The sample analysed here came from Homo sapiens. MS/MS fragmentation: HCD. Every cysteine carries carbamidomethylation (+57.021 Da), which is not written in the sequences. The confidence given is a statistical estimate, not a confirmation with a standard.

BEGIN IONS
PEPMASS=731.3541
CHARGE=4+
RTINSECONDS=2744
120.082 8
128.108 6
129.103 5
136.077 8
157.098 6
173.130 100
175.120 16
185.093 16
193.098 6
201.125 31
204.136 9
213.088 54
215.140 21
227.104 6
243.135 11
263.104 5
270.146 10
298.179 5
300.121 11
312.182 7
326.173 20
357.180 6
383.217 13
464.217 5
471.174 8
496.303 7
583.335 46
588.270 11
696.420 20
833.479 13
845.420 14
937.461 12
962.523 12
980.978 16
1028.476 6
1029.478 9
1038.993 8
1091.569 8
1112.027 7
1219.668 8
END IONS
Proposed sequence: SLSSPDIFDSPSPEEDKEEHISLAHR
Chance of being right: 0.99
Modifications: none | Molecular formula: C125H192N34O47 | Mass error: +6.6 ppm | Share of listed intensity explained: 85% | Cleavages seen: 15 of 25 | Organism: Homo sapiens | Observed mass: 2921.387 Da | Residues the ladder does not order: S1-L2, S3-I7, F8-D9, P11-S12, P13-D16
Peak labels: 175.120 = y1; 312.182 = y2; 383.217 = y3; 496.303 = y4; 583.335 = y5; 696.420 = y6; 833.479 = y7; 962.523 = y8; 1091.569 = y9; 1219.668 = y10; 845.420 = y14^2; 937.461 = y16^2; 980.978 = y17^2; 1112.027 = y19^2; 201.125 = b2; 1029.478 = y18-18^2; 270.146 = b3-18; 357.180 = b4-18; 173.130 = a2; 157.098 = int. SP-28; 185.093 = int. SP; 213.088 = int. PD; 227.104 = int. PE; 263.104 = int. FD; 300.121 = int. SPD; 326.173 = int. PDI; 471.174 = int. PEED; 588.270 = int. PDIFD; 120.082 = Imm-F